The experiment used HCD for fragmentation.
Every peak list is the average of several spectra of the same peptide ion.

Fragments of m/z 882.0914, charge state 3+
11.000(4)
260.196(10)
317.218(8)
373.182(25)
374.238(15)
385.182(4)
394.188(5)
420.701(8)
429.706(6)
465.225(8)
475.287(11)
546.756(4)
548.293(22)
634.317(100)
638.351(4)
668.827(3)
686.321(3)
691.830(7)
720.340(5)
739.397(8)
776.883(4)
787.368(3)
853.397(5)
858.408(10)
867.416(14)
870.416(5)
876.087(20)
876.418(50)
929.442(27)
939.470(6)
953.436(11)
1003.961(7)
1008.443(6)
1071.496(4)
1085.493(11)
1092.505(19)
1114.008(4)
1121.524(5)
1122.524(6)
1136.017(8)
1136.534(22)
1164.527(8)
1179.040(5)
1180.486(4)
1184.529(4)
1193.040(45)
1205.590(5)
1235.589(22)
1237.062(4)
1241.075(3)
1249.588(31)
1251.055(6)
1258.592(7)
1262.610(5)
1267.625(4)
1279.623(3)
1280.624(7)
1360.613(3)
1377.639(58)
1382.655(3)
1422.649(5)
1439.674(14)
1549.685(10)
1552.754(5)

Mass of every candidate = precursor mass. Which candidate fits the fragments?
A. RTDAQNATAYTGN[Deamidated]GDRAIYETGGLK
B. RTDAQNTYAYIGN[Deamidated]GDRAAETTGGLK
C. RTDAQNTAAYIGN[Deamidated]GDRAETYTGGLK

C, sequence RTDAQNTAAYIGN[Deamidated]GDRAETYTGGLK. Matched b and y ions per candidate: 23 for A, 16 for B and 39 for C.

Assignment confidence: high
Marked peaks: 634.317 y12++, 1377.639 b13, 876.418 precursor-NH3+++, 1193.040 b23++, 1249.588 b24++, 929.442 b9, 373.182 b3, 548.293 y10++, 1136.534 y22++, 876.087 precursor-H2O+++, 1092.505 b10, 374.238 y4, 1439.674 y14, 953.436 b18++, 475.287 y5, 1085.493 b20++, 858.408 b8, 1549.685 b15, 260.196 y2, 317.218 y3, 1164.527 b22++, 1136.017 b21++, 420.701 b8-H2O++, 465.225 b9++, 739.397 y7, 1003.961 b19++, 691.830 y13++, 939.470 y9, 429.706 b8++, 1262.610 b12, 394.188 b7++, 853.397 b16++, 1205.590 b11, 1422.649 y14-NH3, 1552.754 y15, 720.340 y14++, 385.182 b7-H2O++, 1184.529 b23-NH3++, 1267.625 y12, 638.351 y6, 546.756 b10++, 776.883 y15++, 1360.613 b13-NH3, 787.368 b7, 1382.655 y13, 686.321 b6, 1241.075 b24-NH3++